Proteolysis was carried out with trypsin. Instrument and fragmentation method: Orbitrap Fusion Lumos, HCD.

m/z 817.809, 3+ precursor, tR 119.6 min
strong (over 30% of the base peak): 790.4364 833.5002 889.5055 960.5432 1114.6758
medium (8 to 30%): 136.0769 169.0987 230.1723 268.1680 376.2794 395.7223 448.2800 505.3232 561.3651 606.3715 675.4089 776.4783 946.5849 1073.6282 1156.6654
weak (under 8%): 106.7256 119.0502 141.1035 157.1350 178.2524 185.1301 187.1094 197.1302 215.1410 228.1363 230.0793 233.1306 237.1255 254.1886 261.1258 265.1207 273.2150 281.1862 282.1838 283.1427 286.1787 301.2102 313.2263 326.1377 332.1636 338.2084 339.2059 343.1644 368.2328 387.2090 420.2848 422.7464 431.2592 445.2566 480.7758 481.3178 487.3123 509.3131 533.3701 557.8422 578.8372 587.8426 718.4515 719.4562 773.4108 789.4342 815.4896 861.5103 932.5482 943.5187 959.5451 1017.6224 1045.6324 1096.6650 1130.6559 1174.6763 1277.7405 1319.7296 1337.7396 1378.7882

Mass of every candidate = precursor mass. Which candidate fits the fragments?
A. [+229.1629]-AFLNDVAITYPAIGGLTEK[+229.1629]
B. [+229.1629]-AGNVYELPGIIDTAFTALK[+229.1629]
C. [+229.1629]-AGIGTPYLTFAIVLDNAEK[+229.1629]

A: [+229.1629]-AFLNDVAITYPAIGGLTEK[+229.1629].

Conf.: 0.99
Matched peaks: 136.0769 -> Y immonium, 141.1035 -> int(PA-CO), 157.1350 -> int(AI-CO), 169.0987 -> int(PA), 185.1301 -> int(AI), 197.1302 -> int(IT-H2O), 215.1410 -> int(IT), 228.1363 -> int(LN), 230.0793 -> int(ND), 230.1723 -> intact tag, 233.1306 -> int(YP-CO), 237.1255 -> int(TY-CO), 261.1258 -> int(YP), 265.1207 -> int(TY), 268.1680 -> int(AIT-H2O), 273.2150 -> a1, 282.1838 -> int(PAI), 286.1787 -> int(AIT), 301.2102 -> b1, 332.1636 -> int(YPA), 339.2059 -> int(PAIG), 343.1644 -> int(LND), 376.2794 -> y1, 420.2848 -> a2, 448.2800 -> b2, 487.3123 -> y2-H2O, 505.3232 -> y2, 509.3131 -> y8 2+, 533.3701 -> a3, 557.8422 -> y9 2+, 561.3651 -> b3, 606.3715 -> y3, 675.4089 -> b4, 719.4562 -> y4, 773.4108 -> b5-NH3, 776.4783 -> y5, 790.4364 -> b5, 815.4896 -> y6-H2O, 833.5002 -> y6, 861.5103 -> a6, 889.5055 -> b6, 932.5482 -> a7, 943.5187 -> b7-NH3, 946.5849 -> y7, 960.5432 -> b7, 1017.6224 -> y8, 1045.6324 -> a8, 1073.6282 -> b8, 1096.6650 -> y9-H2O, 1114.6758 -> y9, 1156.6654 -> b9-H2O, 1174.6763 -> b9, 1277.7405 -> y10, 1319.7296 -> b10-H2O, 1337.7396 -> b10, 1378.7882 -> y11